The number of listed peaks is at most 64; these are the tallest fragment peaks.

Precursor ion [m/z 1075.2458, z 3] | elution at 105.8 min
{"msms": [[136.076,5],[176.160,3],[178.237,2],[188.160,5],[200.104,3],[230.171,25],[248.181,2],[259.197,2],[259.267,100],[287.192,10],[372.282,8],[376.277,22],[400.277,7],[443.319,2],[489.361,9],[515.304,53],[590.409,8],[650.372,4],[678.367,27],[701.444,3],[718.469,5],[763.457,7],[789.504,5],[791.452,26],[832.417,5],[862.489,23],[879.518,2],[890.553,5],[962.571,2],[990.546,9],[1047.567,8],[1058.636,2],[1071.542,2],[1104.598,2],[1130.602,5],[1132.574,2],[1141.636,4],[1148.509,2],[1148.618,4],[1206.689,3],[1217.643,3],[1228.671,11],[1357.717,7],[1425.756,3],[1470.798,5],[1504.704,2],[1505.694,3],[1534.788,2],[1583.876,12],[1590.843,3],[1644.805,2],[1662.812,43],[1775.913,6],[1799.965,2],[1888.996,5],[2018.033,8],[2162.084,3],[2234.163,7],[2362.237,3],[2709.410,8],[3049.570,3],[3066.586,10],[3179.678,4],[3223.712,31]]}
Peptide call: (tmt)-GIDYLAQGTLYTDIIESGTATAQTIK(tmt) and a sodium ion in place of a proton (+21.982 Da), position not fixed by the fragments (confidence 90%)
Observed mass: 3222.716 Da
Labelled peaks:
ion	m/z
y1	376.277
y2	489.361
y3	590.409
y4	718.469
y5	789.504
y6	890.553
y10	1206.689
y15	1799.965
y19	2234.163
y20	2362.237
y23	2709.410
b1	287.192
b2	400.277
b3	515.304
b4	678.367
b5	791.452
b6	862.489
b7	990.546
b8	1047.567
b9	1148.618
b13	1662.812
b14	1775.913
b15	1888.996
b16	2018.033
b18	2162.084
y4-NH3	701.444
b9-H2O	1130.602
b13-H2O	1644.805
a1	259.197
a2	372.282
a4	650.372
a5	763.457
precursor	3223.712
AQ internal	200.104
imm(Y)	136.076
intact tag	230.171

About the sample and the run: The sample was sourced from Bacillus subtilis PY79. The sample: strain: PY79; material: mature spores; extract: high pH reversed-phase peptide fraction; fraction: 5. Enzyme used for proteolysis: trypsin. These spectra were measured on Orbitrap Fusion.